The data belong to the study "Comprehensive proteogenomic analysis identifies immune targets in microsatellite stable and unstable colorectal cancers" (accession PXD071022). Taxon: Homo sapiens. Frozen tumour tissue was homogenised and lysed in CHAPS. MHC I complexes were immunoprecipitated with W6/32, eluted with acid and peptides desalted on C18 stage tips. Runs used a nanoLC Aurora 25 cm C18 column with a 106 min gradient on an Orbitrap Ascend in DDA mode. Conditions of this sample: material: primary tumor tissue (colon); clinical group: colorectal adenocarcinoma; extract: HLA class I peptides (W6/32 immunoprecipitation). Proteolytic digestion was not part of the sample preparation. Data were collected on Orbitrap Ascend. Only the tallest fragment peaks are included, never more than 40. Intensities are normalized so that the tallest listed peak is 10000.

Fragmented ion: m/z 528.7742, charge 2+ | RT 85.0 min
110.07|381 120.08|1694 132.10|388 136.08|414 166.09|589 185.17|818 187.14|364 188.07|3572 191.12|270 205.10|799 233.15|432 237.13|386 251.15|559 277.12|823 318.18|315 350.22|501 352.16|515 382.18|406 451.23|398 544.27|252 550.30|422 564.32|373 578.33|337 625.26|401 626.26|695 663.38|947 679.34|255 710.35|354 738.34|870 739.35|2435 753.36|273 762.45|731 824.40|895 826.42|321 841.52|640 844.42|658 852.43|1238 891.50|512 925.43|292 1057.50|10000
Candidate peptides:
1) IHVIDMDTI	highly likely, 90%
Modifications: none; Chemical formula: C46H77N11O15S; Precursor mass error: +1.6 ppm; From protein: NEDD8-activating enzyme E1 catalytic subunit (UBA3, Q8TBC4); Observed mass: 1055.534 Da; Residues whose order the peaks leave open: I1-H2, I4-D5, M6-D7
Peak labels: 132.10: y1, 233.15: y2, 251.15: b2, 350.22: b3, 578.33: b5, 824.40: b7, 110.07: H immonium